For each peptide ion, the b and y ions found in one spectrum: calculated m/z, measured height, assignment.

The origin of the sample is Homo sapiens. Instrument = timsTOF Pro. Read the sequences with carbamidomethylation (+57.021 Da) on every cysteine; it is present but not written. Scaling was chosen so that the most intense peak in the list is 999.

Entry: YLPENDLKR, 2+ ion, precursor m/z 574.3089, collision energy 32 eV
BEGIN PEAKS
303.214,284 y2
416.298,445 y3
503.250,215 b4
531.325,312 y4
617.293,115 b5
645.368,999 y5
774.410,353 y6
871.463,779 y7
984.547,412 y8
END PEAKS

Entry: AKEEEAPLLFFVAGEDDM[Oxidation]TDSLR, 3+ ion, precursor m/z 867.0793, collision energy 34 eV
BEGIN PEAKS
375.235,662 y3
378.182,580 b7^2+
434.724,456 b8^2+
458.225,531 b4
484.703,368 y8^2+
490.262,375 y4
491.266,262 b9^2+
549.224,437 y9^2+
564.800,999 b10^2+
577.735,275 y10^2+
587.267,293 b5
591.310,400 y5
613.254,381 y11^2+
638.335,743 b11^2+
658.304,887 b6
662.788,281 y12^2+
687.869,856 b12^2+
723.387,443 b13^2+
736.322,375 y13^2+
738.345,368 y6
751.898,162 b14^2+
755.357,418 b7
809.856,506 y14^2+
816.419,306 b15^2+
853.372,69 y7
866.398,437 y15^2+
868.441,537 b8
873.933,312 b16^2+
931.446,256 b17^2+
968.399,368 y8
971.467,368 y17^2+
981.525,300 b9
1055.488,343 b19^2+
1097.442,244 y9
1113.001,337 b20^2+
1128.594,162 b10
1154.463,624 y10
1213.059,343 b22^2+
1225.500,431 y11
1275.662,356 b11
1324.568,256 y12
1374.730,62 b12
1445.767,69 b13
1471.637,187 y13
1502.789,125 b14
END PEAKS

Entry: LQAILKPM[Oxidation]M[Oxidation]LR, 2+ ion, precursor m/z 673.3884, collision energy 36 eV
BEGIN PEAKS
242.150,613 b2
288.203,221 y2
313.187,999 b3
426.271,558 b4
539.355,699 b5
667.450,276 b6
679.327,588 y5
764.503,202 b7
807.422,239 y6
920.506,190 y7
1033.590,153 y8
1104.627,411 y9
1232.685,129 y10
END PEAKS

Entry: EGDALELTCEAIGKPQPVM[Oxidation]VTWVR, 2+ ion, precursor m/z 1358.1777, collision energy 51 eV
BEGIN PEAKS
561.314,321 y4
615.262,641 b6
728.346,136 b7
829.394,506 b8
1228.651,160 y10
1359.610,999 b13
END PEAKS

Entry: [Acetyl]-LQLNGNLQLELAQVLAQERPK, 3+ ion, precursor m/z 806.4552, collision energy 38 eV
BEGIN PEAKS
244.166,510 y2
284.160,999 b2
329.188,82 y5^2+
397.245,530 b3
400.267,320 y3
421.248,578 y7^2+
511.287,408 b4
529.309,415 y4
568.309,340 b5
570.330,482 y10^2+
626.872,584 y11^2+
657.368,469 y5
682.352,245 b6
691.394,476 y12^2+
728.405,788 y6
747.936,415 y13^2+
795.436,455 b7
811.965,394 y14^2+
841.489,523 y7
868.507,550 y15^2+
923.495,313 b8
925.528,394 y16^2+
940.557,408 y8
954.039,449 y17^2+
1011.061,816 y18^2+
1036.579,333 b9
1067.603,619 y19^2+
1068.616,489 y9
1131.632,211 y20^2+
1139.653,340 y10
1165.621,156 b10
1252.737,306 y11
1381.780,75 y12
1494.864,184 y13
1622.922,68 y14
END PEAKS